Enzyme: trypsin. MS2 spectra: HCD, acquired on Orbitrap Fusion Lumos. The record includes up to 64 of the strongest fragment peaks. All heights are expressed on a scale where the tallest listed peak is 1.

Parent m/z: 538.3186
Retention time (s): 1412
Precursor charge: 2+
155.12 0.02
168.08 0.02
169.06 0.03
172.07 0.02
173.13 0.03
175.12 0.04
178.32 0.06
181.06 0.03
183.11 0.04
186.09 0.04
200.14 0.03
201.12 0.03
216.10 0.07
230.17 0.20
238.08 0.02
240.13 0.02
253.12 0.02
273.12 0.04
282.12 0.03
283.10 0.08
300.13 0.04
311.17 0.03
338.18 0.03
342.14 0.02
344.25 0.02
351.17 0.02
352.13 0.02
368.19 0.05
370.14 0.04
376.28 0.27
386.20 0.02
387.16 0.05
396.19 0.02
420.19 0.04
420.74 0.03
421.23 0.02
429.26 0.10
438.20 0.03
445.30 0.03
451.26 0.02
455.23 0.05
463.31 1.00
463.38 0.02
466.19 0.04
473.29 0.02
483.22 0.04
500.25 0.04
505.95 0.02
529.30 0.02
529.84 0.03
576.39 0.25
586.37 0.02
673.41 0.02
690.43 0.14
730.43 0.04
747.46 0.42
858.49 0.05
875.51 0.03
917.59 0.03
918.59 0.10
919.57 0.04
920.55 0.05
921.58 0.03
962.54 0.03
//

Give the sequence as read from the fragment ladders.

Precursor at m/z 538.3186 and 2+, hence neutral mass 1074.623 Da.

For the y series, read from the C-terminus and start from water plus a proton (19.018):
y1 376.28: +357.26 = K(+229.16)
y2 463.31: +87.03 = S
y3 576.39: +113.08 = L/I
y4 690.43: +114.04 = N
y5 747.46: +57.03 = G
y6 875.51: +128.05 = Q
y7 962.54: +87.03 = S
MH+ - last y ion: 113.09 = L/I

b series (read from the N-terminus; start 1.007, a proton):
b2 201.12: +200.11 = a mass that would fit L/I + S, or T + V
b4 386.20: +185.08 = a mass that would fit A + N, or G + Q
b5 500.25: +114.05 = N
How far from the last b ion to MH+ minus water? 557.37 = residues not identified by this step

Peptide match ISQGNISK[TMT6plex]; calc. mass 1074.624 Da. These steps cannot tell L from I.

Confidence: confident, 99%
Marked peaks:
int GN 172.07
a2 173.13
b2-18 183.11
int QG 186.09
b2 201.12
int SQ 216.10
tag ion 230.17
int SQG 273.12
int QGN 300.13
b3-18 311.17
b4-18 368.19
y1 376.28
b4 386.20
int SQGN 387.16
y6-18^2 429.26
y2-18 445.30
y2 463.31
b5-17 483.22
b5 500.25
y3 576.39
y4-17 673.41
y4 690.43
y5-17 730.43
y5 747.46
y6-17 858.49
y6 875.51
y7 962.54